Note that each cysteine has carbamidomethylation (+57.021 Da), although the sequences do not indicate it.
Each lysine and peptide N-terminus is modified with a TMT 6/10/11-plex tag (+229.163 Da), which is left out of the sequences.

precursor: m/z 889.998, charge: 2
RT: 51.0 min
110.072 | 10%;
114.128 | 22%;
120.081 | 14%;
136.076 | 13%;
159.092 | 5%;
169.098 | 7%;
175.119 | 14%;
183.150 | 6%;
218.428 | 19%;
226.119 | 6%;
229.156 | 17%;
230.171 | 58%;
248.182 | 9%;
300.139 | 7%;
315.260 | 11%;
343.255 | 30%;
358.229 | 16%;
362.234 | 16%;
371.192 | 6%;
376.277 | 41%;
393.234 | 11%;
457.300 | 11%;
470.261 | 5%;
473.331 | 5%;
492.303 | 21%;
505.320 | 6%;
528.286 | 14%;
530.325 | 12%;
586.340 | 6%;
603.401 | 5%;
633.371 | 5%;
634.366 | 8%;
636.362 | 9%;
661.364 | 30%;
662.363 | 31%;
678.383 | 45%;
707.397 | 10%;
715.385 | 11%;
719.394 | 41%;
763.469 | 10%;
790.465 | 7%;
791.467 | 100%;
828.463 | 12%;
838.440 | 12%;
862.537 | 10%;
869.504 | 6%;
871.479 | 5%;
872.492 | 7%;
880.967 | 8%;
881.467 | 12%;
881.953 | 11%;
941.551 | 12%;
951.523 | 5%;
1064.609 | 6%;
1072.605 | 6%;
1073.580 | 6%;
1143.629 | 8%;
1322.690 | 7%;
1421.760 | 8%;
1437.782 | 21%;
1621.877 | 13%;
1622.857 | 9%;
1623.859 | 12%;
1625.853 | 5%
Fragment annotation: 376.277 is y(1), 505.320 is y(2), 636.362 is y(3), 707.397 is y(4), 838.440 is y(5), 951.523 is y(6), 1064.609 is y(7), 1322.690 is y(9), 1421.760 is y(10), 358.229 is b(1), 457.300 is b(2), 586.340 is b(3), 715.385 is b(4), 828.463 is b(5), 941.551 is b(6), 1072.605 is b(7), 1143.629 is b(8), 230.171 is intact tag
Putative peptide: QVEELLMAMEK, probability 0.99
Chemical formula: C72[13C]8H137N15[15N]2O23S2 | Calculated mass: 1777.9724 Da | Bonds covered: 10 of 10 | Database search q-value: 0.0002 | Source protein: ELKS/Rab6-interacting/CAST family member 1 (Erc1, Q811U3) | Residues: 805-815 | Observed mass: 1777.981 Da

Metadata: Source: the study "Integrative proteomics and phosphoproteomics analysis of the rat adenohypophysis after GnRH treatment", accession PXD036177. In terms of species, the sample is from Rattus norvegicus. Sample details: material: adenohypophysis; multiplexed conditions: negative control and GnRH (gonadorelin) treated. Enzyme: trypsin. Mass spectrometer: Q Exactive HF. Fragmentation method: HCD.